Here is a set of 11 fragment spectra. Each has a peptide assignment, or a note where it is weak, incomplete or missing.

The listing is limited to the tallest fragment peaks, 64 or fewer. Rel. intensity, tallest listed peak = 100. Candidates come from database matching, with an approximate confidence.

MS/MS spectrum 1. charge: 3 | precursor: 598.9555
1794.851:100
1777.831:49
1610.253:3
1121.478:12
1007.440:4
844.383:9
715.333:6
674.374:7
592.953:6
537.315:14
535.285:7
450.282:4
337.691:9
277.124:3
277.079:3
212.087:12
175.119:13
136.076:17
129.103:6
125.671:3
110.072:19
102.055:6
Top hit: TREQAEEYNHSFKR
ID confidence: near certain
Close rivals: none found
Organism: Bacillus subtilis; Order not shown by the fragments: T1-E6, F12-K13
Interpreted peaks: E immonium = 102.055, H immonium = 110.072, Y immonium = 136.076, y1+ = 175.119, y5++ = 337.691, y3+ = 450.282, y4+ = 537.315, p-H2O+++ = 592.953, y5+ = 674.374, b6+ = 715.333, b7+ = 844.383, b8+ = 1007.440, b9+ = 1121.478, p+ = 1794.851

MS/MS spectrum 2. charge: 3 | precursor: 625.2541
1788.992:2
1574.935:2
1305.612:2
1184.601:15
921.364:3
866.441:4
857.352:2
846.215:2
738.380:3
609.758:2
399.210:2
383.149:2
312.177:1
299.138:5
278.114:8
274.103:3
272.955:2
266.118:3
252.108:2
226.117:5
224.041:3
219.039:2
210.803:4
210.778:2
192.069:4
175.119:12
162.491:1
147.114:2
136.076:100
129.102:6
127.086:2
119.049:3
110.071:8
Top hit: GGYYSEGPAAEM(ox)EM(ox)GHR
ID confidence: very likely
Close rivals: none found
Organism: Bacillus subtilis; Order not shown by the fragments: G1-Y3, Y4-A10, E11-G15
Interpreted peaks: H immonium = 110.071, Y immonium = 136.076, y1+ = 175.119, int(GPA) = 226.117, int(SEG) = 274.103, b3+ = 278.114, y2+ = 312.177, y7-CH4SO+ = 857.352, y7+ = 921.364

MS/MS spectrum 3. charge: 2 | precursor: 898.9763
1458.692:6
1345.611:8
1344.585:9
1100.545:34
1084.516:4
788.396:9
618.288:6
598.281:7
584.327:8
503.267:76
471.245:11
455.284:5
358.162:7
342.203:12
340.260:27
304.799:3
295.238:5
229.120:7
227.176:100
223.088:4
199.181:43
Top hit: LLILDEPTNGLDPAGMK
ID confidence: very likely
Close rivals: none found
Organism: Bacillus subtilis; Order not shown by the fragments: L4-E6, P7-N9, G10-L11, P13-K17
Interpreted peaks: a2+ = 199.181, b2+ = 227.176, int(LD) = 229.120, b3+ = 340.260, int(ILD) = 342.203, int(LDE) = 358.162, int(LILD) = 455.284, int(ILDE) = 471.245, y5+ = 503.267, int(PTNGLD) = 598.281, y6+ = 618.288, y8+ = 788.396, y11+ = 1100.545

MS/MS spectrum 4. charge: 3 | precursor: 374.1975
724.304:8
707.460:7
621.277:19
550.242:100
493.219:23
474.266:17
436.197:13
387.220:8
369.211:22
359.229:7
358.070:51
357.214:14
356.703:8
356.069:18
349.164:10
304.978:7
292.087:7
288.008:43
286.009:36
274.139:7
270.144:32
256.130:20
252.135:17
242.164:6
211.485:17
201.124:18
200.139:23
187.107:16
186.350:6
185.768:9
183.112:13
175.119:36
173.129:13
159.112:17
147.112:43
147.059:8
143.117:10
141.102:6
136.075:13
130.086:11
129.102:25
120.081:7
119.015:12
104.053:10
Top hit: ISSVLAGGSC[+71.0371]R
ID confidence: very likely
Close rivals: none found
Interpreted peaks: a2+ = 173.129, y1+ = 175.119, b2-H2O+ = 183.112, b2+ = 201.124, int(SSV-H2O) = 256.130, b3-H2O+ = 270.144, int(SSV) = 274.139, y2+ = 349.164, a4+ = 359.229, b4-H2O+ = 369.211, b4+ = 387.220, y3+ = 436.197, y4+ = 493.219, y5+ = 550.242, y6+ = 621.277

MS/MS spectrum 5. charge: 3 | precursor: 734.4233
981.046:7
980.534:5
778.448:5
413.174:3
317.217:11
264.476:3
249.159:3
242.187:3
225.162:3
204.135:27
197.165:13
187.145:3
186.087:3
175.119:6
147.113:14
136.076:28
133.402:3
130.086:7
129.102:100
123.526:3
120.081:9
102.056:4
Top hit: KIIEDLVREVEVGQLYLGK
ID confidence: very likely
Close rivals: none found
Organism: Bacillus subtilis; Order not shown by the fragments: K1-I2, I3-V12, G13-Y16
Interpreted peaks: E immonium = 102.056, y1-H2O+ = 129.102, y1-NH3+ = 130.086, Y immonium = 136.076, y1+ = 147.113, y2+ = 204.135, b2-NH3+ = 225.162, b2+ = 242.187, y3+ = 317.217, y7+ = 778.448, y17++ = 980.534

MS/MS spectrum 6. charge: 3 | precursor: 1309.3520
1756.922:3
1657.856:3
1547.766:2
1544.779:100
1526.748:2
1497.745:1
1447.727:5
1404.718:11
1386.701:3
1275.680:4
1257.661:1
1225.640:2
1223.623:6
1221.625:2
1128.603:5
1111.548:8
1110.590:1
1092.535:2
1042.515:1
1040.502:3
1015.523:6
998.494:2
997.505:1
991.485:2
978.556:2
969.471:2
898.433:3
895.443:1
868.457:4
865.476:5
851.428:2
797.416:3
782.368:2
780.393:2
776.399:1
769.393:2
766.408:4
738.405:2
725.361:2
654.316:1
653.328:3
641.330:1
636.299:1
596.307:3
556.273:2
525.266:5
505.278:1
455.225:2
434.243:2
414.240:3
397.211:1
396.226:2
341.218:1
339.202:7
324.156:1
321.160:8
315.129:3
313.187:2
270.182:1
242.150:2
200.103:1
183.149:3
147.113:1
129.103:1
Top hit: QAITPNTAAFLFEPIQGEAGIVIPPEGFLQEAAAIC[+71.0371]K
ID confidence: very likely
Close rivals: none found
Organism: Bacillus subtilis
Interpreted peaks: y1-H2O+ = 129.103, y1+ = 147.113, b2+ = 200.103, int(IQ) = 242.150, int(GIV) = 270.182, b3+ = 313.187, int(QGE) = 315.129, y2+ = 321.160, int(PPE) = 324.156, int(PIQ) = 339.202, int(AGIV) = 341.218, b4-H2O+ = 396.226, b4-NH3+ = 397.211, b4+ = 414.240, y3+ = 434.243, int(PNTAA) = 455.225, y4+ = 505.278, int(PIQGE) = 525.266, int(PIQGEA) = 596.307, int(PPEGFL) = 641.330, y7+ = 776.399, b8-NH3+ = 780.393, b8+ = 797.416, b9-NH3+ = 851.428, b9+ = 868.457, b10-H2O+ = 997.505, b10-NH3+ = 998.494, b10+ = 1015.523, b11-H2O+ = 1110.590, b11+ = 1128.603, y11+ = 1221.625, b12-H2O+ = 1257.661, b12+ = 1275.680, b13-H2O+ = 1386.701, b13+ = 1404.718, y13+ = 1447.727, y14+ = 1544.779, y15+ = 1657.856, y16+ = 1756.922

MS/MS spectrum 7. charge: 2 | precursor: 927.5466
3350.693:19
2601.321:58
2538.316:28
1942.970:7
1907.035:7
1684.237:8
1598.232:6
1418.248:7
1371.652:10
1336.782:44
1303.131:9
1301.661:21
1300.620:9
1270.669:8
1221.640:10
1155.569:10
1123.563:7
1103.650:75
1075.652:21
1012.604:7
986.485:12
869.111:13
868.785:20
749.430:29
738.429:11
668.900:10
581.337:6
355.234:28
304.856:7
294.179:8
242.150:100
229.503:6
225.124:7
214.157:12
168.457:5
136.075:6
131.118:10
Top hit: QIIYPGAVIGIIGGGQLGK
ID confidence: toss-up
Close rivals: none found
Interpreted peaks: Y immonium = 136.075, a2+ = 214.157, b2-NH3+ = 225.124, b2+ = 242.150, b3+ = 355.234, y15++ = 668.900, y11+ = 1012.604, y15+ = 1336.782

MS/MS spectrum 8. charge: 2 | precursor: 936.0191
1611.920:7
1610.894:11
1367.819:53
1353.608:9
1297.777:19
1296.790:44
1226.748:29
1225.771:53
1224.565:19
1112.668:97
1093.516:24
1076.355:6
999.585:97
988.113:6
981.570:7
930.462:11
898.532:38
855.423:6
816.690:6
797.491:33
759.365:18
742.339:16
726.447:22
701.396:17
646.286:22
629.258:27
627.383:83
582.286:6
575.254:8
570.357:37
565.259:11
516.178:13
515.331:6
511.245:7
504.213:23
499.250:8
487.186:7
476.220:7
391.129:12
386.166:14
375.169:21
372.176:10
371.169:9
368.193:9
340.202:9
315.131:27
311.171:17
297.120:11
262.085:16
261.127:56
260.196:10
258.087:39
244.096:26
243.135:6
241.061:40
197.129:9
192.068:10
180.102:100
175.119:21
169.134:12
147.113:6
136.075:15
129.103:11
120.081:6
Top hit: LM(ox)NEAALITTAVGPNVLK
ID confidence: near certain
Close rivals: none found
Organism: Bacillus subtilis; Order not shown by the fragments: L1-M2, P14-V16
Interpreted peaks: y1-H2O+ = 129.103, y1+ = 147.113, b2-CH4SO+ = 197.129, y2+ = 260.196, b2+ = 261.127, int(M(ox)N) = 262.085, int(NEA-H2O) = 297.120, b3-CH4SO+ = 311.171, int(NEA) = 315.131, int(VGPN) = 368.193, b3+ = 375.169, int(NEAA) = 386.166, int(M(ox)NE) = 391.129, a4+ = 476.220, b4-NH3+ = 487.186, b4+ = 504.213, y5+ = 570.357, b5+ = 575.254, b6-CH4SO+ = 582.286, y6+ = 627.383, b6-NH3+ = 629.258, b6+ = 646.286, y7+ = 726.447, b7-NH3+ = 742.339, b7+ = 759.365, y8+ = 797.491, b8-NH3+ = 855.423, y9+ = 898.532, y10-H2O+ = 981.570, y10+ = 999.585, y11+ = 1112.668, y12+ = 1225.771, y13+ = 1296.790, y14+ = 1367.819, y16+ = 1610.894

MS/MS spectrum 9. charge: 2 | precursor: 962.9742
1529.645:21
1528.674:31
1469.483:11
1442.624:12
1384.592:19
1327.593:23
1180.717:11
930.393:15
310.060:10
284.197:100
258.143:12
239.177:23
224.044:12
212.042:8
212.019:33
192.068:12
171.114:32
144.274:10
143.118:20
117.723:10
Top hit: GIILSGGPNSVYDENSFR
ID confidence: very likely
Close rivals: none found
Organism: Bacillus subtilis; Order not shown by the fragments: G1-I2, S5-G6, P8-V11, Y12-R18
Interpreted peaks: a2+ = 143.118, b2+ = 171.114, int(LSG) = 258.143, b3+ = 284.197, y7+ = 930.393, y11+ = 1327.593, y12+ = 1384.592, y14+ = 1528.674

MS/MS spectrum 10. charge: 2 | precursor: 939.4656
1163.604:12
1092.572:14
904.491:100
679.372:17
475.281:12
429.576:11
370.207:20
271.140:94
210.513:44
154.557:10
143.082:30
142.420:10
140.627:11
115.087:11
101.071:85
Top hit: AAQVSEEASTPQGFNTLK
ID confidence: very likely
Close rivals: none found
Organism: Bacillus subtilis; Order not shown by the fragments: S5-E7, S9-T10, P11-Q12, G13-F14, N15-K18
Interpreted peaks: Q immonium = 101.071, a2+ = 115.087, b2+ = 143.082, b3+ = 271.140, b4+ = 370.207, y4+ = 475.281, y6+ = 679.372, y8+ = 904.491, y10+ = 1092.572, y11+ = 1163.604

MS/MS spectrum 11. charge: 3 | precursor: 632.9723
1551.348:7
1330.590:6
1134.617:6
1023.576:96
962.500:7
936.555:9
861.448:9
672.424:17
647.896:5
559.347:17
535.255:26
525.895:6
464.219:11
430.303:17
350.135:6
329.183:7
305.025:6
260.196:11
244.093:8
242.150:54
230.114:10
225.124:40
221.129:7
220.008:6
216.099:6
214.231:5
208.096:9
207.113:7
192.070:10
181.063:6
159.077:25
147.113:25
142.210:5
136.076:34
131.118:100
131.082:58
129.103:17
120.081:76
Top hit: SAGGETPSTFTGAVVAMADK
ID confidence: very likely
Close rivals: none found
Organism: Bacillus subtilis; Order not shown by the fragments: S1-A2, G4-F10, G12-V15, M17-D19
Interpreted peaks: F immonium = 120.081, y1-H2O+ = 129.103, a2+ = 131.082, y1+ = 147.113, b2+ = 159.077, b3+ = 216.099, int(TGA) = 230.114, int(GGE) = 244.093, int(TGAV) = 329.183, y4+ = 464.219, y5+ = 535.255, y9+ = 861.448, y10+ = 962.500

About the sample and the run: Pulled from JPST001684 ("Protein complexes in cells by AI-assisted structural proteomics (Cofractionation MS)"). The sample under study is from Bacillus subtilis subsp. subtilis str. 168. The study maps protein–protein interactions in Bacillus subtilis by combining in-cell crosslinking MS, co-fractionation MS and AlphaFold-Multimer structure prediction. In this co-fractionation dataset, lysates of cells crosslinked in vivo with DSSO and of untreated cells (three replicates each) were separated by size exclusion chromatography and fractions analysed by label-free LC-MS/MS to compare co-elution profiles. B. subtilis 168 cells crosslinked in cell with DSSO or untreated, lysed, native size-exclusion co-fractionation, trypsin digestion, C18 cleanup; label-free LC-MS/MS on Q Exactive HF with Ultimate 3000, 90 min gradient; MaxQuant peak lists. Digestion protease: trypsin.